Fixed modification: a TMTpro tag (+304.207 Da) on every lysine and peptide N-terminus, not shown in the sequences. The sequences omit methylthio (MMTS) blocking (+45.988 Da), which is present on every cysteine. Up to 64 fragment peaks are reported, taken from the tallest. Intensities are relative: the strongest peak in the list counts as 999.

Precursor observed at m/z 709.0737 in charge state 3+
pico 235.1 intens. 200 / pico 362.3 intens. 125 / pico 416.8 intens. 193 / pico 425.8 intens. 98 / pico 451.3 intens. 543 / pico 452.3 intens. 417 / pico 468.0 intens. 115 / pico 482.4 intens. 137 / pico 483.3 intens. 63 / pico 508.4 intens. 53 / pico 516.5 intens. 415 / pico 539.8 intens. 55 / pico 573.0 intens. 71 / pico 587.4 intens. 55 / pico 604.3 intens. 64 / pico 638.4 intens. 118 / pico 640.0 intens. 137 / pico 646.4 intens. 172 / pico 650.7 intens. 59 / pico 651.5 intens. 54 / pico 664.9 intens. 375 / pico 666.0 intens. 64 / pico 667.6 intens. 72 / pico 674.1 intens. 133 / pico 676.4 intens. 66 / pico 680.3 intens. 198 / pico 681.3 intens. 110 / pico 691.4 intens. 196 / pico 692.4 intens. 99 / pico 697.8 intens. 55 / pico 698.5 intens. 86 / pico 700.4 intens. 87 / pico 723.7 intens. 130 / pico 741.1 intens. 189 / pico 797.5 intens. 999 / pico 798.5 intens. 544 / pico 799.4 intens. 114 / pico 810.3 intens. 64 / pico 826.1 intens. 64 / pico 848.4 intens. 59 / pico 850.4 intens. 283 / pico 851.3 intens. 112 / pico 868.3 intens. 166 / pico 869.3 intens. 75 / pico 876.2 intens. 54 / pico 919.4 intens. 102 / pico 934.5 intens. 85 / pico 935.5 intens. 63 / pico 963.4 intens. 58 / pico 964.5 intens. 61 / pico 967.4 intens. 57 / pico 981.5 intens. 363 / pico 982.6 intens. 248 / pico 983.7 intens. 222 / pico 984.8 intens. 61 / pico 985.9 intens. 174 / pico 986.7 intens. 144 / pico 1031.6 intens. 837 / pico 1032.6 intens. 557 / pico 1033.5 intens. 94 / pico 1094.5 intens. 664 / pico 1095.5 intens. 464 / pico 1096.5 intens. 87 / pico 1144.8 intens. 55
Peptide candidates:
- MEDTSLLPHPIIVSIR | very strong
PTMs: only the fixed ones | Molecular formula: C89[13C]7H162N22[15N]2O27S | Calculated mass: 2124.1938 Da | From protein: TBC1 domain family member 8 (TBC1D8, O95759) | Position in protein: 352-367 | Organism: Homo sapiens | Residues the ladder does not order: M1-D3, T4-S5, I11-V13, I15-R16
Ions assigned:
  797.5 y(7)
  1031.6 y(9)
  1094.5 b(7)
  1032.6 y(9) 13C
  798.5 y(7) 13C
  1095.5 b(7) 13C
  516.5 y(9)^2
  664.9 b(9)^2
  981.5 b(6)
  850.4 b(5)-H2O
  982.6 b(6) 13C
  680.3 b(3)
  868.3 b(5)
  723.7 y(13)^2
  468.0 y(8)^2
  851.3 b(5)-H2O 13C
  681.3 b(3) 13C
  919.4 b(14)^2
  700.4 y(6)
  934.5 y(8)
  869.3 b(5) 13C
  573.0 y(10)^2
  935.5 y(8) 13C
  963.4 b(6)-H2O
  1144.8 y(10)
  876.2 b(13)^2

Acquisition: The material is from Homo sapiens. Sample details: strain: neuroblastoma cell line expressing inducible ALK-BirA*; material: cells; extract: streptavidin pull-down of biotinylated proteins. Digestion of the proteins employed trypsin. Fragment spectra were generated by CID and measured on Orbitrap Fusion Lumos. Fragment masses are of low resolution, good to about 0.5 m/z.